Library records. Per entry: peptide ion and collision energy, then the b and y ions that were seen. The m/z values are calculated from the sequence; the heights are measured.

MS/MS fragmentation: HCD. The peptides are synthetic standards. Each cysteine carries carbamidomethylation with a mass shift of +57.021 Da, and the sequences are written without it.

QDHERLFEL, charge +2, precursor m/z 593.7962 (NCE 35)
132.102 : 488 [y1]
244.093 : 81 [b2]
333.651 : 81 [b5 2+]
390.193 : 116 [b6 2+]
463.728 : 116 [b7 2+]
472.253 : 721 [y7 2+]
528.249 : 616 [b8 2+]
529.767 : 81 [y8 2+]
666.295 : 128 [b5]
677.398 : 430 [y5]
779.379 : 81 [b6]
806.441 : 849 [y6]
926.448 : 174 [b7]
943.500 : 1000 [y7]
1058.526 : 174 [y8]

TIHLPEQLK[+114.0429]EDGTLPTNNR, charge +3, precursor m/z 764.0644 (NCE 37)
175.119 : 290 [y1]
215.139 : 100 [b2]
289.162 : 40 [y2]
301.156 : 70 [y5 2+]
352.198 : 1000 [b3]
403.205 : 40 [y3]
465.282 : 280 [b4]
504.252 : 110 [y4]
601.305 : 990 [y5]
691.377 : 60 [b6]
714.389 : 240 [y6]
815.437 : 100 [y7]
819.436 : 100 [b7]
872.458 : 450 [y8]
987.485 : 390 [y9]
1116.528 : 270 [y10]
1358.666 : 80 [y11]

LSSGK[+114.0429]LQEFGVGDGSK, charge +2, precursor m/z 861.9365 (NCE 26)
147.113 : 60 [y1]
201.123 : 60 [b2]
234.145 : 50 [y2]
291.166 : 360 [y3]
406.193 : 110 [y4]
463.215 : 640 [y5]
562.283 : 130 [y6]
587.315 : 590 [b5]
619.305 : 640 [y7]
689.852 : 180 [y12 2+]
700.399 : 530 [b6]
718.362 : 430 [y13 2+]
761.878 : 870 [y14 2+]
766.373 : 620 [y8]
805.394 : 640 [y15 2+]
828.457 : 320 [b7]
895.416 : 700 [y9]
957.500 : 230 [b8]
1023.474 : 840 [y10]
1104.568 : 260 [b9]
1136.558 : 1000 [y11]
1161.590 : 70 [b10]
1260.658 : 250 [b11]
1317.680 : 30 [b12]
1378.696 : 70 [y12]
1432.707 : 130 [b13]
1435.718 : 70 [y13]
1489.728 : 20 [b14]
1522.750 : 60 [y14]
1576.760 : 40 [b15]

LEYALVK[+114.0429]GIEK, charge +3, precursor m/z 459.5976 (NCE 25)
147.113 : 230 [y1]
243.134 : 1000 [b2]
276.155 : 220 [y2]
344.703 : 300 [y5 2+]
389.239 : 70 [y3]
394.237 : 300 [y6 2+]
406.197 : 170 [b3]
446.261 : 960 [y4]
450.779 : 410 [y7 2+]
466.266 : 10 [b7 2+]
477.234 : 370 [b4]
486.298 : 190 [y8 2+]
567.830 : 830 [y9 2+]
590.318 : 260 [b5]
632.351 : 280 [y10 2+]
688.399 : 680 [y5]
689.387 : 320 [b6]
787.467 : 340 [y6]
900.551 : 240 [y7]
971.588 : 110 [y8]
988.546 : 40 [b8]

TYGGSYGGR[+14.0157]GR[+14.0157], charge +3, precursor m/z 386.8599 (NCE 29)
189.135 : 20 [y1]
246.156 : 20 [y2]
265.118 : 30 [b2]
265.662 : 10 [y5 2+]
347.193 : 30 [y6 2+]
390.709 : 30 [y7 2+]
419.220 : 80 [y8 2+]
447.731 : 1000 [y9 2+]
529.262 : 160 [y10 2+]

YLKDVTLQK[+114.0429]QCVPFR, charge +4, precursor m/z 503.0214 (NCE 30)
175.119 : 100 [y1]
210.124 : 70 [y3 2+]
277.155 : 30 [b2]
322.187 : 50 [y2]
360.700 : 30 [b6 2+]
419.240 : 1000 [y3]
444.582 : 10 [b10 3+]
481.271 : 10 [b8 2+]
518.309 : 50 [y4]
520.277 : 40 [b4]
524.771 : 30 [y7 2+]
588.801 : 30 [y8 2+]
619.345 : 60 [b5]
645.343 : 20 [y9 2+]
666.370 : 30 [b10 2+]
678.339 : 60 [y5]
720.393 : 120 [b6]
746.385 : 30 [b11 2+]
806.398 : 40 [y6]
833.477 : 40 [b7]
961.535 : 40 [b8]
1048.536 : 10 [y7]

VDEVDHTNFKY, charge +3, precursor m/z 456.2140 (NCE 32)
182.081 : 650 [y1]
215.103 : 830 [b2]
310.176 : 1000 [y2]
344.145 : 210 [b3]
405.201 : 190 [y6 2+]
457.245 : 180 [y3]
462.714 : 380 [y7 2+]
512.248 : 420 [y8 2+]
571.287 : 280 [y4]
576.770 : 240 [y9 2+]
634.283 : 880 [y10 2+]
672.335 : 260 [y5]
809.394 : 420 [y6]
924.421 : 650 [y7]
1057.458 : 130 [b9]

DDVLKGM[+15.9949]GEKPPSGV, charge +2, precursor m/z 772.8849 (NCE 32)
231.061 : 120 [b2]
262.140 : 20 [y3]
330.130 : 610 [b3]
359.193 : 140 [y4]
443.214 : 110 [b4]
456.245 : 1000 [y5]
551.782 : 220 [y11 2+]
571.309 : 20 [b5]
584.340 : 100 [y6]
593.792 : 20 [b11 2+]
608.324 : 120 [y12 2+]
628.330 : 50 [b6]
657.858 : 60 [y13 2+]
685.835 : 10 [b13 2+]
713.383 : 20 [y7]
714.345 : 20 [b14 2+]
715.371 : 30 [y14 2+]
770.404 : 90 [y8]
775.365 : 20 [b7]
917.440 : 30 [y9]
961.430 : 20 [b9]
974.461 : 200 [y10]
1089.525 : 60 [b10]
1102.556 : 70 [y11]
1215.640 : 10 [y12]

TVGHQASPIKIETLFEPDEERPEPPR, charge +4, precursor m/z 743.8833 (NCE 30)
175.119 : 115 [y1]
201.123 : 154 [b2]
369.224 : 423 [y3]
376.214 : 38 [y6 2+]
395.204 : 115 [b4]
440.735 : 192 [y7 2+]
505.257 : 269 [y8 2+]
510.285 : 38 [b10 2+]
523.262 : 115 [b5]
566.827 : 269 [b11 2+]
594.299 : 154 [b6]
595.320 : 115 [y5]
611.297 : 615 [y10 2+]
631.349 : 154 [b12 2+]
675.818 : 192 [y11 2+]
681.331 : 346 [b7]
681.872 : 77 [b13 2+]
694.688 : 115 [y17 3+]
749.352 : 1000 [y12 2+]
764.734 : 38 [y19 3+]
778.384 : 38 [b8]
805.894 : 423 [y13 2+]
817.424 : 154 [y21 3+]
856.418 : 923 [y14 2+]
860.110 : 115 [y22 3+]
876.470 : 115 [b16 2+]
891.468 : 577 [b9]
920.939 : 808 [y15 2+]
924.803 : 231 [y24 3+]
977.481 : 692 [y16 2+]
1019.563 : 115 [b10]
1041.529 : 115 [y17 2+]

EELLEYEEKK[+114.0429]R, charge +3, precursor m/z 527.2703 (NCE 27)
175.119 : 20 [y1]
259.092 : 70 [b2]
337.701 : 20 [y4 2+]
372.177 : 20 [b3]
402.222 : 40 [y5 2+]
417.257 : 20 [y2]
483.754 : 410 [y6 2+]
545.352 : 30 [y3]
548.275 : 960 [y7 2+]
604.817 : 1000 [y8 2+]
661.359 : 540 [y9 2+]
674.394 : 50 [y4]
725.880 : 40 [y10 2+]
803.437 : 40 [y5]
966.500 : 40 [y6]
1095.543 : 20 [y7]

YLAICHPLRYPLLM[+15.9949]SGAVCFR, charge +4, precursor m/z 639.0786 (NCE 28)
175.119 : 26 [y1]
277.155 : 208 [b2]
291.147 : 26 [y4 2+]
322.187 : 26 [y2]
348.192 : 39 [b3]
472.210 : 26 [y8 2+]
482.218 : 156 [y3]
528.752 : 26 [y9 2+]
562.805 : 13 [b9 2+]
581.286 : 91 [y4]
586.646 : 13 [b14 3+]
599.316 : 26 [y15 3+]
621.307 : 26 [b5]
633.820 : 13 [y11 2+]
645.003 : 65 [y16 3+]
652.324 : 65 [y5]
698.346 : 130 [y17 3+]
709.345 : 117 [y6]
736.041 : 65 [y18 3+]
749.405 : 91 [b12 2+]
759.720 : 1000 [y19 3+]
793.403 : 26 [y13 2+]
796.377 : 195 [y7]
797.415 : 260 [y20 3+]
805.947 : 91 [b13 2+]
849.945 : 26 [y14 2+]
898.471 : 286 [y15 2+]
943.412 : 39 [y8]
951.492 : 39 [b16 2+]
967.000 : 78 [y16 2+]
987.010 : 26 [b17 2+]
1047.016 : 39 [y17 2+]